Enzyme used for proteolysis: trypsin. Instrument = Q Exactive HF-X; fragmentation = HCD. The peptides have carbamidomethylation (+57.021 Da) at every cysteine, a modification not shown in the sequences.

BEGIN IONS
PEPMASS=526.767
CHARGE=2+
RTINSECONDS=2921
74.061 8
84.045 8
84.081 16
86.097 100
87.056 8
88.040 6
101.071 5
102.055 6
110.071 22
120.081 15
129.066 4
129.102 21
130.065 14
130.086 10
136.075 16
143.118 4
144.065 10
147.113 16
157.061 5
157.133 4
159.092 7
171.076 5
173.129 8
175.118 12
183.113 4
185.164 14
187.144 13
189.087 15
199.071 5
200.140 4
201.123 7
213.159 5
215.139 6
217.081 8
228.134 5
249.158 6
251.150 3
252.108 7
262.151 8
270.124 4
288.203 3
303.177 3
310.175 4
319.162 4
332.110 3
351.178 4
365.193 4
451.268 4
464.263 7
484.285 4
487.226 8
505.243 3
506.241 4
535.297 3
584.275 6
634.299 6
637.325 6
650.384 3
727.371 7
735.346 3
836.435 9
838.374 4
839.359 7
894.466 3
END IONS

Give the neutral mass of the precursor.
1051.519 Da, obtained as 2 × (m/z − 1.00728).

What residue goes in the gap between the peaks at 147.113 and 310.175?
The gap equals 163.062 and corresponds to tyrosine (Y), which has a residue mass of 163.063.

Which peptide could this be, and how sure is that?
- DTDAINLYK [99%]

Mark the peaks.
T immonium (74.061), K-NH3 immonium (84.081), L/I immonium (86.097), N immonium (87.056), a1 (88.040), y1-H2O (129.102), y1-NH3 (130.086), Y immonium (136.075), y1 (147.113), a2 (189.087), b2-H2O (199.071), b2 (217.081), y2 (310.175), b3 (332.110), y5 (650.384)

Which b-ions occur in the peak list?
b2 and b3.

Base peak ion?
It is L/I immonium at m/z 86.097: the immonium ion of leucine or isoleucine.